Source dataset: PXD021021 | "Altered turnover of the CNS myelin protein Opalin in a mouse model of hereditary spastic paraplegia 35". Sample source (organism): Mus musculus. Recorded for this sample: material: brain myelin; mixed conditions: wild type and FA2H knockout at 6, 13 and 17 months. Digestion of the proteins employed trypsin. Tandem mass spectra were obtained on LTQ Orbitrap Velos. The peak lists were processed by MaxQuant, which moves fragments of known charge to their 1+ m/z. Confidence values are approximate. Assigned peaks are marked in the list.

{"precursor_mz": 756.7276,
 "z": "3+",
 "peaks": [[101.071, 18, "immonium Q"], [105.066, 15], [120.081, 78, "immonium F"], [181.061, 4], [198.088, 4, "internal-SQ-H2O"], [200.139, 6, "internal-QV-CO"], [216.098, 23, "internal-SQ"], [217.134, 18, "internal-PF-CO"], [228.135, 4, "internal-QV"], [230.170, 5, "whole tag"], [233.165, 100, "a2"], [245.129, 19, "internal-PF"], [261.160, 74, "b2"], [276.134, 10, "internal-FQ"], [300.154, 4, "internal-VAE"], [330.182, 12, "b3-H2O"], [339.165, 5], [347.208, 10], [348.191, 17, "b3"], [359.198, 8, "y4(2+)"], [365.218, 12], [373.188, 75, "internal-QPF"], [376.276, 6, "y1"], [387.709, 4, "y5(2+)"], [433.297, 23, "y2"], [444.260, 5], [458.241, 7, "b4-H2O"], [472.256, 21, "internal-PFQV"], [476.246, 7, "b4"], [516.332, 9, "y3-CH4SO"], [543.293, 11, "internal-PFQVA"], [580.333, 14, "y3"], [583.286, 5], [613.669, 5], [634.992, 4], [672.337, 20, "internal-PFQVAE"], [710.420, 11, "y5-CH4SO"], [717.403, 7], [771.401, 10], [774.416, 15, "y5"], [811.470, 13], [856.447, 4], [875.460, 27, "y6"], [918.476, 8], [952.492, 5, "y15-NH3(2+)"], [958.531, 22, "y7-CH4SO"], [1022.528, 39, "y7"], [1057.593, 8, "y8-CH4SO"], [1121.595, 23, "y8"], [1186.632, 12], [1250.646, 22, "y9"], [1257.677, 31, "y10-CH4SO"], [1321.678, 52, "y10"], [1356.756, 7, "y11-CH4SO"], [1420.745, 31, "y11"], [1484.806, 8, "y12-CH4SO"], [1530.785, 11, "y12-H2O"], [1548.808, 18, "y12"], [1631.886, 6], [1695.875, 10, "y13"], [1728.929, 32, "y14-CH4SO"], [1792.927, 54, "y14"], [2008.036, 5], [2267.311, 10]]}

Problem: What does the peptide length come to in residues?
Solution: Residues: 18.

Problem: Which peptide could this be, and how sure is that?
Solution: FLSQPFQVAEVFTGHM(+15.99)GK(+229.16), probability 99%

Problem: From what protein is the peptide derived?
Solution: ATP synthase F(1) complex catalytic subunit beta, mitochondrial (Atp5f1b, P56480), residues 463 to 480.